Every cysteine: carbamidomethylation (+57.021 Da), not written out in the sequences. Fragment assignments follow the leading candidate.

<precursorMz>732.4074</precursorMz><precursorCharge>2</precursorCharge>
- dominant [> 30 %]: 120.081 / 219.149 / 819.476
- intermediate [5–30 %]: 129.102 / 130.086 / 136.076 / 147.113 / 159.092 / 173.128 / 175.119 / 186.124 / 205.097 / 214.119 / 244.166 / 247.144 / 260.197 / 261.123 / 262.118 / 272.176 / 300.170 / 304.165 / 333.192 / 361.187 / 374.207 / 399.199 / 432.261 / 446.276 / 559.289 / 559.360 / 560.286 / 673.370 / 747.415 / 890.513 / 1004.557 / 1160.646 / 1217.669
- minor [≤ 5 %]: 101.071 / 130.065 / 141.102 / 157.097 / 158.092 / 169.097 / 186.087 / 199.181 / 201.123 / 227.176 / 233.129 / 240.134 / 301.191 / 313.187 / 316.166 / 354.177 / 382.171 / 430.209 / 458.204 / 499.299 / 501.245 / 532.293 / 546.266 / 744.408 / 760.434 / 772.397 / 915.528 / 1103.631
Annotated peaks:
147.113 y1+ +K
260.197 y2+ +L
446.276 y3+ +W
559.360 y4+ +I
819.476 y6+ +PY
890.513 y7+ +A
1004.557 y8+ +N
1103.631 y9+ +V
1160.646 y10+ +G
1217.669 y11+ +G
247.144 b2+ +VF
304.165 b3+ +G
361.187 b4+ +G
129.102 y1-H2O+
130.086 y1-NH3+
219.149 a2+
333.192 a4+
141.102 int(AP-CO)
157.097 int(GV)
158.092 int(NA-CO)
169.097 int(AP)
186.087 int(NA)
186.124 int(VN-CO)
205.097 int(FG)
214.119 int(VN)
233.129 int(PY-CO)
261.123 int(PY)
262.118 int(FGG)
272.176 int(IW-CO)
300.170 int(IW)
374.207 int(PYI)
560.286 int(PYIW)
673.370 int(PYIWL)
120.081 Imm-F
136.076 Imm-Y
159.092 Imm-W
Match: VFGGVNAPYIWLK (0.99)
Backbone bonds with an ion: 10 of 12; Organism: Acetivibrio thermocellus; Neutral mass: 1462.800 Da

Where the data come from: Sample conditions: organism: SEM1b microbial consortium (Ruminiclostridium thermocellum, Coprothermobacter proteolyticus, Methanothermobacter thermautotrophicus and others); material: cells from culture; medium: spruce cellulose medium; time: 38 h. Digested with trypsin. Spectra were recorded on Q Exactive using HCD fragmentation.